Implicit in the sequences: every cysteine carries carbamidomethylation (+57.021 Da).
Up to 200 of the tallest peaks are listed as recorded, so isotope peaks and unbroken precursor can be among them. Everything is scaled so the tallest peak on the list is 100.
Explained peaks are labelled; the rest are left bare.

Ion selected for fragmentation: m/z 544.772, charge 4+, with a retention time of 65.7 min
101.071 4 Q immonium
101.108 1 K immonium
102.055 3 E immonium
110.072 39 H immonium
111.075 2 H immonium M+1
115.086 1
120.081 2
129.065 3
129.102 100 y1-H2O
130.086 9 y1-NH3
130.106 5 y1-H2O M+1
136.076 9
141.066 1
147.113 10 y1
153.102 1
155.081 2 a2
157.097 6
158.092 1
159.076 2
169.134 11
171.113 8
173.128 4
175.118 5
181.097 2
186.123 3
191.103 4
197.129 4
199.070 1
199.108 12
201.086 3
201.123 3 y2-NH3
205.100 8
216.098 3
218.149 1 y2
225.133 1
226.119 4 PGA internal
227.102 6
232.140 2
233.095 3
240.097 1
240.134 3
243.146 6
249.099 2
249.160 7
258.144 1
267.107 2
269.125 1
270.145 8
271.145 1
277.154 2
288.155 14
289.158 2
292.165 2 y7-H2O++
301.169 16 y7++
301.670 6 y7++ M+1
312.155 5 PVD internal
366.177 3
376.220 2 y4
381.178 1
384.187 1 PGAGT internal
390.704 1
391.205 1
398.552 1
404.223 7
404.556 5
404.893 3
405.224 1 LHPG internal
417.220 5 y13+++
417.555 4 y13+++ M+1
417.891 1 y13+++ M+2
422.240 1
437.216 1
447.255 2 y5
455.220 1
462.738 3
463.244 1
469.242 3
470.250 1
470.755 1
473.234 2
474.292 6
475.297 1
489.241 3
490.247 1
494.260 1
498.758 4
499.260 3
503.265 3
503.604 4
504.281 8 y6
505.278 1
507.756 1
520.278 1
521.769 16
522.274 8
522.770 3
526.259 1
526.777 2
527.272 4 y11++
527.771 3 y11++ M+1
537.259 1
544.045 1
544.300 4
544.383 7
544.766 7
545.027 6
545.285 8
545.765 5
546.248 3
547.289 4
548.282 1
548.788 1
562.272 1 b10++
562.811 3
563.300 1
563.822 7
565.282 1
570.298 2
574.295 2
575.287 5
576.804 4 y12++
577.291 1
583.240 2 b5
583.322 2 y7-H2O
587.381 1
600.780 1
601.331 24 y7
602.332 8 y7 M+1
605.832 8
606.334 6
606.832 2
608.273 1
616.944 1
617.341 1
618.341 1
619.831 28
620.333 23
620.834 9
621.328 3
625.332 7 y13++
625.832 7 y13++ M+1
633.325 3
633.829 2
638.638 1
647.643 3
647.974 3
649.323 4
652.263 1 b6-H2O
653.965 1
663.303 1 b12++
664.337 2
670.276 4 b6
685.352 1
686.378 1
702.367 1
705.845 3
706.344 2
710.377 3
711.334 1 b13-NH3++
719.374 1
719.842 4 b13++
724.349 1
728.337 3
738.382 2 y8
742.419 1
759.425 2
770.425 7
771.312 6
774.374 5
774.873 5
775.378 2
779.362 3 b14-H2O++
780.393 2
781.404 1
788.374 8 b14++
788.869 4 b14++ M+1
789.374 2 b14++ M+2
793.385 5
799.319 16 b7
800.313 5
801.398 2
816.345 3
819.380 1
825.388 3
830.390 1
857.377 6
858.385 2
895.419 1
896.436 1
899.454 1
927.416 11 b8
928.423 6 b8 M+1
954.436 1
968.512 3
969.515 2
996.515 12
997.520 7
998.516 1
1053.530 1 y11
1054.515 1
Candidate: [-17.0265]-QADRESEKPVDSLHPGAGTAK
Assignment confidence: high, 99%
Theoretical neutral mass: 2175.0556 Da
Share of listed intensity explained: 40%
Bonds covered: 14 of 20

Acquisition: The biological source of the sample is Homo sapiens. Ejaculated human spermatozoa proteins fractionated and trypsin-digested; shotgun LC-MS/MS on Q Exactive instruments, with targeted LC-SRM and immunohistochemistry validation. Recorded for this sample: material: ejaculated spermatozoa. The protease here was trypsin. The technique used to fragment the peptides was HCD.